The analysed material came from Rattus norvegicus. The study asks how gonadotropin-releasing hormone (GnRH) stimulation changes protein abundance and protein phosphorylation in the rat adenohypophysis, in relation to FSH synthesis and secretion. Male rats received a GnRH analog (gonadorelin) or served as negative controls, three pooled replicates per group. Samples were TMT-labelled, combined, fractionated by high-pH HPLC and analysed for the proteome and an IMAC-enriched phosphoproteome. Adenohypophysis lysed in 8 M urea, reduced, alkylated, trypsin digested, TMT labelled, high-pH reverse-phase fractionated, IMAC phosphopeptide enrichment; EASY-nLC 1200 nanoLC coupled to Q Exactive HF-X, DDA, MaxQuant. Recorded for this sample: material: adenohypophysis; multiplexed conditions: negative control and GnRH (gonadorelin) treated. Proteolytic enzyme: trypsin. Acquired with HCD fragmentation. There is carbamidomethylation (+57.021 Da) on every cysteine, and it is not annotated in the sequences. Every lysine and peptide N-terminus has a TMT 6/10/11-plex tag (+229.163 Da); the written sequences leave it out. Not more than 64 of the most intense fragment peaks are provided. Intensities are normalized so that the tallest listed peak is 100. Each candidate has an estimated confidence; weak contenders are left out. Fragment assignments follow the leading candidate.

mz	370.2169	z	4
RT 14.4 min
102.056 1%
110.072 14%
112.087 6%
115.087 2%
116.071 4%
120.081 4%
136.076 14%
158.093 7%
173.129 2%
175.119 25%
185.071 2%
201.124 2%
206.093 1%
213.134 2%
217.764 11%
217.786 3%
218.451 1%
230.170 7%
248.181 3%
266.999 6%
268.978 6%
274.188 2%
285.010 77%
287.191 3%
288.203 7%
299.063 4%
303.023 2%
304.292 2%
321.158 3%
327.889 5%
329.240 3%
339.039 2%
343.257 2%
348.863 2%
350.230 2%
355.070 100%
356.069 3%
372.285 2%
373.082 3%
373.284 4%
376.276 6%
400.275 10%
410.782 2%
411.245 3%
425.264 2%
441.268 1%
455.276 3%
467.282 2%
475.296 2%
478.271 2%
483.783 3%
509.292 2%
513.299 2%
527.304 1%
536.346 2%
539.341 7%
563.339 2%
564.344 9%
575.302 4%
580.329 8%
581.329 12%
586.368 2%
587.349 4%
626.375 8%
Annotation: 175.12 -> y1 +R, 288.20 -> y2 +L, 425.26 -> y3 +H, 213.13 -> y3^2+, 575.30 -> y10^2+, 329.24 -> b1 +V, 455.28 -> b6^2+, 483.78 -> b7^2+ +G, 527.30 -> b8^2+ +S, 158.09 -> y1-NH3, 102.06 -> Imm-E, 110.07 -> Imm-H, 112.09 -> Imm-R-NH3, 230.17 -> whole tag
Proposed peptides:
* VPRPTEGSHLR (98%)
Modified residues: only the fixed ones; Molecular formula: C61[13C]4H109N20[15N]O18; Matched intensity: 19%; Bonds covered: 6 of 10; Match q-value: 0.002; Source protein: SET binding factor 2 (Sbf2, A0A8I6A009); Protein positions: 476-486; Protein's organism: Rattus norvegicus; Measured neutral mass: 1476.838 Da